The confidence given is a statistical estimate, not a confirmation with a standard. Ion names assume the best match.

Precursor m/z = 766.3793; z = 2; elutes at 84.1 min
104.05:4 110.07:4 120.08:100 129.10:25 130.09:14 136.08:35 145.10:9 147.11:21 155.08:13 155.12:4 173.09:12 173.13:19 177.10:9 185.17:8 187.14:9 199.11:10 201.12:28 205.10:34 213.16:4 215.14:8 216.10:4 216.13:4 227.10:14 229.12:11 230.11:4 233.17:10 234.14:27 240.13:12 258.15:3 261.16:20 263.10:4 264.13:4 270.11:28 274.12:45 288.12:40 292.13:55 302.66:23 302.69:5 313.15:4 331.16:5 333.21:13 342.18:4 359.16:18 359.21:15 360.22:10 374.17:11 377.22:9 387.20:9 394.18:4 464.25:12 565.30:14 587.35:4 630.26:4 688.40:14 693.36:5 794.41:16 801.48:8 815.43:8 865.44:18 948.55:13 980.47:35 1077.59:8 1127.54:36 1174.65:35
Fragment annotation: 147.11 is y1 +K, 464.25 is y4 +M(+15.99)VA, 565.30 is y5 +T, 693.36 is y6 +Q, 794.41 is y7 +T, 865.44 is y8 +A, 980.47 is y9 +D, 1127.54 is y10 +F, 205.10 is b2 +FG, 292.13 is b3 +S, 129.10 is y1-H2O, 130.09 is y1-NH3, 201.12 is y2-NH3, 274.12 is b3-H2O, 387.20 is b4-H2O, 177.10 is a2, 264.13 is a3, 145.10 is int AT-CO, 155.08 is int AT-H2O, 173.09 is int AT, 230.11 is int TQ, 240.13 is int GSL-H2O, 258.15 is int GSL, 263.10 is int FD, 270.11 is int DAT-H2O, 288.12 is int DAT, 313.15 is int TQT-H2O, 331.16 is int TQT, 104.05 is Imm-M, 120.08 is Imm-F
What it could be:
#1 FGSLFDATQTM(+15.99)VAK: confident, 99%
Formula: C68H106N16O22S; Monoisotopic mass: 1530.7388 Da; Bond coverage: 10 of 13; Precursor neutral mass: 1530.744 Da

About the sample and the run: Faecal microbial cells extracted in phosphate/Tween buffer, SDS lysis with bead beating, acetone/methanol precipitation, LysC/trypsin digestion, C18 StageTips; EASY-nLC 1200 with 20 cm C18 column, 113 min gradient, Q Exactive HF top-12 DDA with HCD. The sample: organism: mouse gut metagenome; material: faeces. The peptides come from proteins digested with trypsin. Instrument: Q Exactive HF, HCD.